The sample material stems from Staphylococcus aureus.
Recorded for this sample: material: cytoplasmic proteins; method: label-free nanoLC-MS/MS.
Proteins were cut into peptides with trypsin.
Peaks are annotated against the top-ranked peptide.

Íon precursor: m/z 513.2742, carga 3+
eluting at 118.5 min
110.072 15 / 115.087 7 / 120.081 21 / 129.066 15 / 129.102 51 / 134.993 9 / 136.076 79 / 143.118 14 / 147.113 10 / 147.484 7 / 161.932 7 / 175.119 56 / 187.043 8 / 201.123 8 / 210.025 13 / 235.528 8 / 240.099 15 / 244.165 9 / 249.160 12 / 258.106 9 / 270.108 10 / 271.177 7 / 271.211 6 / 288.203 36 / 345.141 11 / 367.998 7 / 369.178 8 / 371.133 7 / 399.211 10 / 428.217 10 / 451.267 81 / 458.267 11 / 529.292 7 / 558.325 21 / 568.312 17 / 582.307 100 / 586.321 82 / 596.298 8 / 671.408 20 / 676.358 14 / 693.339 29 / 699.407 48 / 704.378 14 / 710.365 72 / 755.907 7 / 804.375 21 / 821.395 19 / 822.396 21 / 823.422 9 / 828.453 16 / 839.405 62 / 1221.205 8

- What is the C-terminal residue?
  R, arginine.

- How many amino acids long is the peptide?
  13 residues long.

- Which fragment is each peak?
  175.119 [y1+ +R], 288.203 [y2+ +I], 451.267 [y3+ +Y], 582.307 [y4+ +M], 710.365 [y5+ +Q], 839.405 [y6+ +E], 458.267 [b4+], 586.321 [b6+ +AG], 699.407 [b7+ +I], 828.453 [b8+ +E], 271.177 [y2-NH3+], 693.339 [y5-NH3+], 821.395 [y6-H2O+], 568.312 [b6-H2O+], 558.325 [a6+], 671.408 [a7+], 129.066 [int. AG], 240.099 [int. EQ-H2O], 258.106 [int. EQ], 345.141 [int. TDAG], 428.217 [int. GIEQ], 136.076 [Y immonium]

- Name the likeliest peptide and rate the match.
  {"KITDAGIEQMYIR": "99%"}

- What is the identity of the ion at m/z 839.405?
  Peak m/z 839.405 -> y6+: the last 6 residues (EQMYIR), charge 1+.